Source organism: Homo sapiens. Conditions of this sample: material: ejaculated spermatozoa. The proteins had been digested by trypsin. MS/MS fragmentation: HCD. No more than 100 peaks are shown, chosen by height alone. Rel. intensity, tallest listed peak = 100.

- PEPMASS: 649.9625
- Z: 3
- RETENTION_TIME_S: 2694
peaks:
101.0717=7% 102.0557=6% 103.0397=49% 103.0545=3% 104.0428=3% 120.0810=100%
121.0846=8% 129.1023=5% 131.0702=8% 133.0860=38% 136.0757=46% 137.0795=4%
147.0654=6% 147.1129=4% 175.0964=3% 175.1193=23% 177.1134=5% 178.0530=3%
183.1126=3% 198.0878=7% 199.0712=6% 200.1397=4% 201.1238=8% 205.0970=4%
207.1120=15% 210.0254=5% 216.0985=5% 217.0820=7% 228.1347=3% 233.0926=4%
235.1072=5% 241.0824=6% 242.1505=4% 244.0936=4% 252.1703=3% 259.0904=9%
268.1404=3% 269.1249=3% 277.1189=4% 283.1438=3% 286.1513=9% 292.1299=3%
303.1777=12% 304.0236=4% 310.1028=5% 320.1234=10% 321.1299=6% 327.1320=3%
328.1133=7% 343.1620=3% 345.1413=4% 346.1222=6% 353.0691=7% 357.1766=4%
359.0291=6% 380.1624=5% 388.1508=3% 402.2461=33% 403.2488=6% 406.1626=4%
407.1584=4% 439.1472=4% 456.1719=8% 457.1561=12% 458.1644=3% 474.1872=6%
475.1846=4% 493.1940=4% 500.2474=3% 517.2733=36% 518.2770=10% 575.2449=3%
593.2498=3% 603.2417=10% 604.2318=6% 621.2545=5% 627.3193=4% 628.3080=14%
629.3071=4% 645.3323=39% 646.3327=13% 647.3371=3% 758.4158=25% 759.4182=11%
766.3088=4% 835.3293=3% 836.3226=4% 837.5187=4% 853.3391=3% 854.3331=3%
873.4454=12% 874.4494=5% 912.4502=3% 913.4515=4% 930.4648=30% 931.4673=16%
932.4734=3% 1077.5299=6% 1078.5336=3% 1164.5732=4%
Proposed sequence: QSEEFYSFGDLQDVQR (99%)
Modified residues: none | Source protein: Dynein axonemal heavy chain 7 (DNAH7, Q8WXX0) | Protein positions: 702-717 | Species: Homo sapiens | Measured neutral mass: 1946.866 Da
Fragment annotation:
120.0810: immonium F
136.0757: immonium Y
645.3323: y5
517.2733: y4
402.2461: y3
930.4648: y8
758.4158: y6
175.1193: y1
931.4673: y8 isotope
207.1120: internal SF-CO
628.3080: y5-NH3
646.3327: y5 isotope
873.4454: y7
457.1561: b4-NH3
303.1777: y2
759.4182: y6 isotope
518.2770: y4 isotope
320.1234: internal FGD
603.2417: b5-H2O
286.1513: y2-NH3
259.0904: internal EE
456.1719: b4-H2O
121.0846: immonium F isotope
101.0717: a1
328.1133: b3-NH3
198.0878: b2-H2O
217.0820: internal SE
346.1222: internal SEE
604.2318: b5-NH3
1077.5299: y9
199.0712: b2-NH3
403.2488: y3 isotope
102.0557: immonium E
474.1872: b4
241.0824: internal EE-H2O
235.1072: internal SF
216.0985: b2
621.2545: b5
874.4494: y7 isotope
407.1584: internal SFGD
205.0970: internal FG
766.3088: b6-H2O
357.1766: internal DLQ
629.3071: y5-NH3 isotope
493.1940: internal SEEF
200.1397: internal VQ-CO
137.0795: immonium Y isotope
244.0936: internal QD
345.1413: b3
242.1505: internal LQ
277.1189: internal EF
1164.5732: y10
406.1626: internal EEF
627.3193: y5-H2O
932.4734: y8 2nd isotope
228.1347: internal VQ
500.2474: y4-NH3
1078.5336: y9 isotope
853.3391: b7-H2O
327.1320: b3-H2O
647.3371: y5 2nd isotope
292.1299: internal SFG
388.1508: internal EEF-H2O
912.4502: y8-H2O
343.1620: internal QDV